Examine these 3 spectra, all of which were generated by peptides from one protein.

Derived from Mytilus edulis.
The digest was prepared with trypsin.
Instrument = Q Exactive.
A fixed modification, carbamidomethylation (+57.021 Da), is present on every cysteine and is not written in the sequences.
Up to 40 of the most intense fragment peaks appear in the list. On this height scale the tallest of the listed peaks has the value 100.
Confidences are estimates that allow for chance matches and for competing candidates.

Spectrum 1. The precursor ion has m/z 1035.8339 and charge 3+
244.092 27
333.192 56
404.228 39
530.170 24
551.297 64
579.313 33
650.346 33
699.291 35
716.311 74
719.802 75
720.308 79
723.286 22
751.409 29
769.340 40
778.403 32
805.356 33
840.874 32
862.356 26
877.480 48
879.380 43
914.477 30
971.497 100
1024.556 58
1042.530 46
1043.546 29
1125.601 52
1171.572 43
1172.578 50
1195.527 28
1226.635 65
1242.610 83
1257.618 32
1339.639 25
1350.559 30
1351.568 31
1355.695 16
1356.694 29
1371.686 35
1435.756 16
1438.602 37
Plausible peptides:
  WAACNIYSTQNEVAAALAEAGYSIFAWK (99%)
Peak annotations:
int. NE	244.092
y2	333.192
y3	404.228
y4	551.297
b6-NH3	699.291
b6	716.311
y6	751.409
b7-NH3	862.356
b7	879.380
y7	914.477
y8	971.497
y9	1042.530
y10	1171.572
y10 iso1	1172.578
b10	1195.527
y11	1242.610
y12	1355.695
b12	1438.602

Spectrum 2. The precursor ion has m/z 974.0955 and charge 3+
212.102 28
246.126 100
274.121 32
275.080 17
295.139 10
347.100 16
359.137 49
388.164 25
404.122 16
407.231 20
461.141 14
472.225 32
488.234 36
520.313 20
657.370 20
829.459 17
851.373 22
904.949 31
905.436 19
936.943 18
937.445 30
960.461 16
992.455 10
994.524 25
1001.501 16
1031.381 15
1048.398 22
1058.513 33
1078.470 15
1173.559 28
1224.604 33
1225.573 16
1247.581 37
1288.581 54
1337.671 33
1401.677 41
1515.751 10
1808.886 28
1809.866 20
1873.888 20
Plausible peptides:
  CINCEGWQPNM[+15.9949]ILDDGGDATHLM[+15.9949]LK (99%)
Peak annotations:
int. PN	212.102
a2	246.126
b2	274.121
int. NC	275.080
int. CEG	347.100
int. PNM[+15.9949]	359.137
b3	388.164
int. NCE	404.122
y3	407.231
int. NCEG	461.141
int. PNM[+15.9949]I	472.225
y4	520.313
y5	657.370
y7	829.459
y17-CH4SO^2	904.949
y17^2	936.943
y17^2 iso1	937.445
y18-NH3^2	992.455
y10-CH4SO	994.524
y9	1001.501
b8-NH3	1031.381
b8	1048.398
y10	1058.513
y11	1173.559
y12	1288.581
y13-CH4SO	1337.671
y13	1401.677
y17-CH4SO	1808.886

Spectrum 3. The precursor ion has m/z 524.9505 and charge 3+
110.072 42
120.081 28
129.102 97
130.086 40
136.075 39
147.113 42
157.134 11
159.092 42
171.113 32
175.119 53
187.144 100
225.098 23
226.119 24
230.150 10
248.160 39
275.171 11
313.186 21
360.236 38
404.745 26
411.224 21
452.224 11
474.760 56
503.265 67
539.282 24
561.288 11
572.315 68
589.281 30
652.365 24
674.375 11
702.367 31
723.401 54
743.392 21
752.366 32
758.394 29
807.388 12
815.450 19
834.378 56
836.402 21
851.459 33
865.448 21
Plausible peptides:
  SQVHHIIWPDGKR (99%)
Peak annotations:
imm. H	110.072
imm. W	159.092
y1	175.119
y3	360.236
b4	452.224
a5	561.288
y5	572.315
b5	589.281
a6	674.375
b6	702.367
y6	758.394
b7	815.450

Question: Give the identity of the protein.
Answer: Adenosylhomocysteinase (MEDL_33591, A0A8S3SIQ8).

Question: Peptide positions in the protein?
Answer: WAACNIYSTQNEVAAALAEAGYSIFAWK (97-124), CINCEGWQPNMILDDGGDATHLMLK (138-162), SQVHHIIWPDGKR (344-356).

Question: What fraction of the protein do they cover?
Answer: 66/453 residues (15%).